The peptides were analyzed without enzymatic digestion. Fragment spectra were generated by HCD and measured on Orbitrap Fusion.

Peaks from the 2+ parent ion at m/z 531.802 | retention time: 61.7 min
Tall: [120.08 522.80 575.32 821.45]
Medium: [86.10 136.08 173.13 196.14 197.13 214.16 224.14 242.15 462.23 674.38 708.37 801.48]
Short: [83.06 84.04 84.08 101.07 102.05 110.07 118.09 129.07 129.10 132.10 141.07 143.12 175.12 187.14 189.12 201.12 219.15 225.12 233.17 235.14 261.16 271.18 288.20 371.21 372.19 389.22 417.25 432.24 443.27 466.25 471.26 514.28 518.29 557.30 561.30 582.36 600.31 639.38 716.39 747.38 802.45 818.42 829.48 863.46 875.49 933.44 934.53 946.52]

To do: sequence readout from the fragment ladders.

The precursor ion (m/z 531.802, charge 2+) has a neutral mass of 1061.589 Da.

y series, C-terminal residue first, counted from water plus a proton (19.018):
y1 132.10: +113.08 = L/I
y2 288.20: +156.10 = R
y3 417.25: +129.05 = E
y4 518.29: +101.04 = T
y5 575.32: +57.03 = G
y6 674.38: +99.06 = V
y7 821.45: +147.07 = F
y8 934.53: +113.08 = L/I
Delta (MH+ - last y): 128.07 = Q

b series, N-terminal residue first, counted from a proton (1.007):
b2 242.15: +241.14 = a gap that may be L/I + Q (this step gives no order)
b3 389.22: +147.07 = F

QLFVGTERI is the matched peptide, and its calculated mass is 1061.587 Da. Note that the steps do not separate L from I.

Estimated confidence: secure
What each peak is: 132.10 [y1], 288.20 [y2], 417.25 [y3], 518.29 [y4], 575.32 [y5], 674.38 [y6], 821.45 [y7], 934.53 [y8], 242.15 [b2], 389.22 [b3], 466.25 [b8(2+)], 271.18 [y2-NH3], 557.30 [y5-H2O], 224.14 [b2-H2O], 225.12 [b2-NH3], 371.21 [b3-H2O], 372.19 [b3-NH3], 471.26 [b4-NH3], 101.07 [a1], 214.16 [a2], 522.80 [p-H2O(2+)], 233.17 [int(LF-CO)], 261.16 [int(LF)], 84.04 [Imm-E-H2O], 86.10 [Imm-L/I], 102.05 [Imm-E], 120.08 [Imm-F]